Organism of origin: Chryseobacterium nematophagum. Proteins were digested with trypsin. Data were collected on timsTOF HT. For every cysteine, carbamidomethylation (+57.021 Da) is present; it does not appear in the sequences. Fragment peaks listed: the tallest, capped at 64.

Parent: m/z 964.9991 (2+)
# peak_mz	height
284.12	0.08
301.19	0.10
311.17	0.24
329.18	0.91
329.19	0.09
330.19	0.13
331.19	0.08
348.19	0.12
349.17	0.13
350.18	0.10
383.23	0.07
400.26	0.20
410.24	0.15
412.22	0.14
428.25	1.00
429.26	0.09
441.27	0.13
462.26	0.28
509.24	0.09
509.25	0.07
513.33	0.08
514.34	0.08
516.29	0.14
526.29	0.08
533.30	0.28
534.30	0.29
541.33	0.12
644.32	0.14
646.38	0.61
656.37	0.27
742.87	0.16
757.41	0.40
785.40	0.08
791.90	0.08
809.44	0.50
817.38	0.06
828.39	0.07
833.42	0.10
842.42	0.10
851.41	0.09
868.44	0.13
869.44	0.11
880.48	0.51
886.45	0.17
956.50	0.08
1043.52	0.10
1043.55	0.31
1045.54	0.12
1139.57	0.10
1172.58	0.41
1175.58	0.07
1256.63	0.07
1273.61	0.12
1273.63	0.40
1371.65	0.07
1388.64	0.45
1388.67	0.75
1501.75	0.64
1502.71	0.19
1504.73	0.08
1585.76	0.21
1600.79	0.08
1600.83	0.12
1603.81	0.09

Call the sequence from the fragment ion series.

At charge 2+, a precursor m/z of 964.9991 gives a neutral mass of 1927.984 Da.

y series, read from the C-terminus, beginning at water plus a proton (19.018):
y ion 349.17: +330.15 = a gap of unknown composition
y ion 462.26: +113.09 = L/I
y ion 533.30: +71.04 = A
y ion 646.38: +113.08 = L/I
y ion 809.44: +163.06 = Y
y ion 880.48: +71.04 = A
y ion 1043.55: +163.07 = Y
y ion 1172.58: +129.03 = E
y ion 1273.63: +101.05 = T
y ion 1388.67: +115.04 = D
y ion 1501.75: +113.08 = L/I
y ion 1600.83: +99.08 = V
Delta mass, final y ion to intact peptide (MH+): 328.16 = a gap of unknown composition

b ions read from the N-terminal end; the starting point is a proton (1.007):
b ion 329.18: +328.17 = a gap of unknown composition
b ion 428.25: +99.07 = V
b ion 541.33: +113.08 = L/I
b ion 656.37: +115.04 = D
b ion 757.41: +101.04 = T
b ion 886.45: +129.04 = E

Result: (328.17 Da)VLDTEYAYLAL(330.15 Da), incomplete where a mass is shown. L is written for L/I.

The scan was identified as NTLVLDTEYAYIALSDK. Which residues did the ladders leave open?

NTL weighs 328.175, for the gap of 328.17.
SDK weighs 330.154, for the gap of 330.15.
Peptide mass: 1927.978 Da (calculated).

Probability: 99%
Fragment assignments:
428.25 b4
329.18 b3
1388.67 y12
1501.75 y13
646.38 y6
880.48 y8
809.44 y7
1172.58 y10
757.41 b7
1273.63 y11
1043.55 y9
533.30 y5
462.26 y4
656.37 b6
311.17 b3-H2O
400.26 a4
886.45 b8
742.87 y13-NH3²⁺
410.24 b4-H2O
349.17 y3
868.44 b8-H2O
441.27 LVLD internal
541.33 b5
1600.83 y14
869.44 b8-NH3
301.19 a3
791.90 y14-H2O²⁺
1371.65 y12-NH3